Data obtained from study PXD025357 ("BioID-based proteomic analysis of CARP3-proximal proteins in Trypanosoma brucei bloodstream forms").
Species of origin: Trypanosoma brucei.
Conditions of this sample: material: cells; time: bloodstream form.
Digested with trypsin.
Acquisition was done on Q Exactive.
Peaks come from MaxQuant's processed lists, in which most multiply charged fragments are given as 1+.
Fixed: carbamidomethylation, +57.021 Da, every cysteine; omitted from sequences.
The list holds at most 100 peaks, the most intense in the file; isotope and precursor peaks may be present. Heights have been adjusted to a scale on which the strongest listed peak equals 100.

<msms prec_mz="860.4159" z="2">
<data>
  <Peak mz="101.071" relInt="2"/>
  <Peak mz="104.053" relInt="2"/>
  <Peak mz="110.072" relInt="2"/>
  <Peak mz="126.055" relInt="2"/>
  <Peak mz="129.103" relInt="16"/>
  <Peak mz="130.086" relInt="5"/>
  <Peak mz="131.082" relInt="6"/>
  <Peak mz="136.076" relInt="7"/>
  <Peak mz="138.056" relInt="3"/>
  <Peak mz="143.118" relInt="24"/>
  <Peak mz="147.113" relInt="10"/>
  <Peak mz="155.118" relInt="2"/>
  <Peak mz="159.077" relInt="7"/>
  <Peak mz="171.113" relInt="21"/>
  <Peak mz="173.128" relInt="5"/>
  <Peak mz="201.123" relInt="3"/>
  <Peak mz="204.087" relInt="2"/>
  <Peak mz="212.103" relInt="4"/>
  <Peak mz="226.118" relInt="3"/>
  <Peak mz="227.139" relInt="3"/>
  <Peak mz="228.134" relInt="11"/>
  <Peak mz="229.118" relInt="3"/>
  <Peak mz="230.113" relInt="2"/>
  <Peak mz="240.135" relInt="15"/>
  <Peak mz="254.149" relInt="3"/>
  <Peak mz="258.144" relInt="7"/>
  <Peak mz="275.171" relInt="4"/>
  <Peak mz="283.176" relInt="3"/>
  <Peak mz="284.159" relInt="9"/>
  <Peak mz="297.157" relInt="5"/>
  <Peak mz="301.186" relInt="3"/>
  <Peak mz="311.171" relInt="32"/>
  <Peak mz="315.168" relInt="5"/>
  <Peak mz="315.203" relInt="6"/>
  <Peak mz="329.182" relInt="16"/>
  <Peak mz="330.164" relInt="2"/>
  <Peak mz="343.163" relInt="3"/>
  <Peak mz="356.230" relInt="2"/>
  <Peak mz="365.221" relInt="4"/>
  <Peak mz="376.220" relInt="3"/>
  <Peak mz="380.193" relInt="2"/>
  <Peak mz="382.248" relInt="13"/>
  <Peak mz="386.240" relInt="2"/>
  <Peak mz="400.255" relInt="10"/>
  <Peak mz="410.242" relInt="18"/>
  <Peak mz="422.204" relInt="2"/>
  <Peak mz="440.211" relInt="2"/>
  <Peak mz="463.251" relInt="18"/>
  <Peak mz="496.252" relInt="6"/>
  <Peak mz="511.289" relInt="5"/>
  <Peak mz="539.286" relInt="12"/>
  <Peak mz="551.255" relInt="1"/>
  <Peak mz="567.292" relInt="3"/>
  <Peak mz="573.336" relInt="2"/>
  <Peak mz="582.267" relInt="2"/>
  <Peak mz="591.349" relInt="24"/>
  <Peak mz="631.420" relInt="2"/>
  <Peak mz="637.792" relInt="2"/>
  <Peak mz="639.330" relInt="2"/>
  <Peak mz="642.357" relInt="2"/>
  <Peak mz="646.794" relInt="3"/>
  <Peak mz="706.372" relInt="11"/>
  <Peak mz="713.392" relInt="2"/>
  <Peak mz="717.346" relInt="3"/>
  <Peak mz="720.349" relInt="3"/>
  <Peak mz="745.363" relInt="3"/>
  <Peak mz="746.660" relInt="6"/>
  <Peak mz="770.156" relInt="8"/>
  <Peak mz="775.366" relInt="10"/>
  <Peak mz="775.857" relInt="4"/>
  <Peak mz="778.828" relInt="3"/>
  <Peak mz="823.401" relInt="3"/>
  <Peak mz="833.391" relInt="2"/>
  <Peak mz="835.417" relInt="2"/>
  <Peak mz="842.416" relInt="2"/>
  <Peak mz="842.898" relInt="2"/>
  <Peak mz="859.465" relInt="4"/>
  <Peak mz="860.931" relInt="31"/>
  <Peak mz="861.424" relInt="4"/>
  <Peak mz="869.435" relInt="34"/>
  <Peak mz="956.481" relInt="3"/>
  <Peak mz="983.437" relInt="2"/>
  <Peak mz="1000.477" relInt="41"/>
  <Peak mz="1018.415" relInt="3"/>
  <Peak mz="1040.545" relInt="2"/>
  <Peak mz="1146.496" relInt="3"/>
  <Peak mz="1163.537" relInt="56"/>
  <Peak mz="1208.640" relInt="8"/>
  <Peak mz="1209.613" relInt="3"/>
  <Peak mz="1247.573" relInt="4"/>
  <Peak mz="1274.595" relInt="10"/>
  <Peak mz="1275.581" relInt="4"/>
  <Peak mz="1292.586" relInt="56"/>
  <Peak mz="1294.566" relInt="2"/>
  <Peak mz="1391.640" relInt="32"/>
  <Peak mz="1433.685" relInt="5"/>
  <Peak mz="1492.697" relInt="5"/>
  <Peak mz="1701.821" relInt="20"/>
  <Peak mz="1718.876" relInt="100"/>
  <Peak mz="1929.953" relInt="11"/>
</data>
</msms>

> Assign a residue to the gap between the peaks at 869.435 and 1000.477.
The peaks are 131.042 apart, matching methionine (M) with residue mass 131.040.

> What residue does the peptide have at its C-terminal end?
Lysine, symbol K.

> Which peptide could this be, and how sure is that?
GLGTVEYMYDKSTQK
Confidence: confident, 99%
Also possible: nothing close

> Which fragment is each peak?
- 1292.586: y(10)
- 1163.537: y(9)
- 1000.477: y(8)
- 869.435: y(7)
- 1391.640: y(11)
- 311.171: b(4)-H2O
- 143.118: a(2)
- 591.349: y(5)
- 171.113: b(2)
- 463.251: y(4)
- 410.242: b(5)-H2O
- 329.182: b(4)
- 129.103: y(1)-H2O
- 539.286: b(6)-H2O
- 706.372: y(6)
- 228.134: b(3)
- 147.113: y(1)
- 775.366: y(13)²⁺
- 136.076: imm(Y)
- 159.077: internal GT
- 258.144: y(2)-NH3
- 131.082: internal GT-CO
- 130.086: y(1)-NH3
- 173.128: internal TV-CO
- 1492.697: y(12)
- 275.171: y(2)
- 212.103: internal TQ-H2O
- 201.123: internal TV
- 720.349: b(7)
- 301.186: a(4)
- 229.118: internal VE
- 376.220: y(3)
- 646.794: y(10)²⁺
- 823.401: y(14)-NH3²⁺
- 101.071: imm(Q)
- 230.113: internal TQ
- 573.336: y(5)-H2O
- 104.053: imm(M)
- 582.267: y(9)²⁺
- 833.391: b(8)-H2O
- 637.792: y(10)-H2O²⁺
- 330.164: internal TVE

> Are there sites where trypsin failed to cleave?
After K11; 1 in total.

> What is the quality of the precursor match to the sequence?
Expected m/z 860.4165; deviation -0.7 ppm.